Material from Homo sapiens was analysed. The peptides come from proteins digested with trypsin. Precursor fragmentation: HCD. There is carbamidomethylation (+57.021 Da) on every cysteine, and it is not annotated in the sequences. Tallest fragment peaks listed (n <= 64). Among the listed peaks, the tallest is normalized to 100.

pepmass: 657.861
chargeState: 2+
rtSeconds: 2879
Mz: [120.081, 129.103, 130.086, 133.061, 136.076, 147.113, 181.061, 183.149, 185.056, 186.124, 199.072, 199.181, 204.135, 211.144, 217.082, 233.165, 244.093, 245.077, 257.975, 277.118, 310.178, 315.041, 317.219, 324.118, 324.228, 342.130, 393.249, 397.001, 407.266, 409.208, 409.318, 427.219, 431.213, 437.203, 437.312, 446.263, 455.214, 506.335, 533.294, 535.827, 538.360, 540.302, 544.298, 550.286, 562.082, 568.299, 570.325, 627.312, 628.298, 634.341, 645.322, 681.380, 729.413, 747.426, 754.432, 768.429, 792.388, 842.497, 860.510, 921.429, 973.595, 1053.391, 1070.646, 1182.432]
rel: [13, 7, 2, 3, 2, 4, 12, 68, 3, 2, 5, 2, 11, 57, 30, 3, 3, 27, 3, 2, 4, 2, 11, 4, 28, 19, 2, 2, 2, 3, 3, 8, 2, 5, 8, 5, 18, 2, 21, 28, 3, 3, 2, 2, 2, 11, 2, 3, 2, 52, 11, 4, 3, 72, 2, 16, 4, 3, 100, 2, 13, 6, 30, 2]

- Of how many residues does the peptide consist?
  Residue count: 12.

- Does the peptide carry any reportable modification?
  Yes. Reportable: deamidation on Q2.

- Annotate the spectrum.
  - y1-H2O, 129.103
- y1-NH3, 130.086
- y1, 147.113
- internal PI-CO, 183.149
- y2-H2O, 186.124
- y2, 204.135
- internal PI, 211.144
- a2, 217.082
- b2, 245.077
- y3, 317.219
- b3-H2O, 324.118
- internal PII, 324.228
- b3, 342.130
- a4, 427.219
- internal LTSE, 431.213
- b4-H2O, 437.203
- internal PIIL, 437.312
- y4, 446.263
- b4, 455.214
- y5, 533.294
- y10²⁺, 535.827
- internal PIILT, 538.360
- a5, 540.302
- b5-H2O, 550.286
- b5, 568.299
- y6, 634.341
- b6, 681.380
- y7-H2O, 729.413
- y7, 747.426
- y8-H2O, 842.497
- y8, 860.510
- y9, 973.595
- y10, 1070.646

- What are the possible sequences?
  DQ[+0.9840]PIILTSELGK
Reliability: near certain
Not ruled out: none